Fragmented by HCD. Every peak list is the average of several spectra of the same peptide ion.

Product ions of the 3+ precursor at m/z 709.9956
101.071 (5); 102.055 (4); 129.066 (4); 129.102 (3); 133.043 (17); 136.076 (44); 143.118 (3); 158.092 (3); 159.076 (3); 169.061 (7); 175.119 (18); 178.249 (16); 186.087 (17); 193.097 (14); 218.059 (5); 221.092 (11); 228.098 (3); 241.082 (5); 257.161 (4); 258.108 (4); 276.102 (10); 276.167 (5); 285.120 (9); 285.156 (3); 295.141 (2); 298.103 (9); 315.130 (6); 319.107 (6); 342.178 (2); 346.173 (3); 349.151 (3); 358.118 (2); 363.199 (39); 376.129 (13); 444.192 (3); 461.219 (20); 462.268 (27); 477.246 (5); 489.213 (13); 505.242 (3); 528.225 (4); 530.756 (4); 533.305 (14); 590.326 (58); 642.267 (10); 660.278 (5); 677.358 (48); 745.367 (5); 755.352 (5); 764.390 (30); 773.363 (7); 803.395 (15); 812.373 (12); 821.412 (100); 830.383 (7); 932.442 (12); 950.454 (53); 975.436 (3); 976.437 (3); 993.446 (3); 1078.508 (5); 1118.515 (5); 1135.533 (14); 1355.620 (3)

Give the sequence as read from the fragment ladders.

The neutral mass calculated from the precursor m/z 709.9956 and charge 3+ is 2126.965 Da.

y ladder from the C-terminus, baseline water + proton = 19.018:
y1 175.119: +156.101 = R
y2 276.167: +101.048 = T
y3 363.199: +87.032 = S
y4 462.268: +99.069 = V
y5 533.305: +71.037 = A
y6 590.326: +57.021 = G
y7 677.358: +87.032 = S
y8 764.390: +87.032 = S
y9 821.412: +57.022 = G
y10 950.454: +129.042 = E
y11 1078.508: +128.054 = Q
y12 1135.533: +57.025 = G
y14 1355.620: +220.087 = possibly G + Y
Gap from the last y ion to MH+: 772.35 = a gap (residues unknown)

The b series goes from the N-terminus, and its starting value is a proton (1.007):
b2 159.076: +158.069 = possibly A + S, or G + T
b ion 319.107: +160.031 = possibly C + G
b ion 376.129: +57.022 = G
b ion 489.213: +113.084 = L/I
b ion 660.278: +171.065 = possibly G + N
b ion 773.363: +113.085 = L/I
b ion 830.383: +57.020 = G
b ion 993.446: +163.063 = Y

The steps fix <gap 158.069><gap 160.031>GL<gap 171.065>LGYGQEGSSGAVSTR, where a mass stands for residues that they leave open. Each L may be isoleucine.

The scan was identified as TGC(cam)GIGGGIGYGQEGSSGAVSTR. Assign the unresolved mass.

The gap of 158.069 is TG, calculated 158.069.
The gap of 160.031 is C(cam), calculated 160.031.
The gap of 171.065 is GGG, calculated 171.064.
Calculated mass 2126.965 Da; observed 2126.965 Da.

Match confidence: almost certain
Ions assigned:
  101.071 immonium Q
  102.055 immonium E
  129.066 internal-GA
  133.043 immonium C(cam)
  136.076 immonium Y
  158.092 y1-NH3+
  159.076 b2+
  175.119 y1+
  186.087 internal-GQ
  193.097 internal-GY-CO
  218.059 internal-GC(cam)
  221.092 internal-GY
  258.108 internal-QE
  276.167 y2+
  285.156 internal-GIGG
  315.130 internal-GQE
  319.107 b3+
  346.173 y3-NH3+
  349.151 internal-YGQ
  358.118 b4-H2O+
  363.199 y3+
  376.129 b4+
  461.219 a5+
  462.268 y4+
  489.213 b5+
  528.225 b6-H2O+
  530.756 y11-H2O++
  533.305 y5+
  590.326 y6+
  642.267 b8-H2O+
  660.278 b8+
  677.358 y7+
  745.367 a9+
  755.352 b9-H2O+
  764.390 y8+
  773.363 b9+
  803.395 y9-H2O+
  812.373 b10-H2O+
  821.412 y9+
  830.383 b10+
  932.442 y10-H2O+
  950.454 y10+
  975.436 b11-H2O+
  976.437 b11-H2O+ 13C
  993.446 b11+
  1078.508 y11+
  1118.515 y12-NH3+
  1135.533 y12+
  1355.620 y14+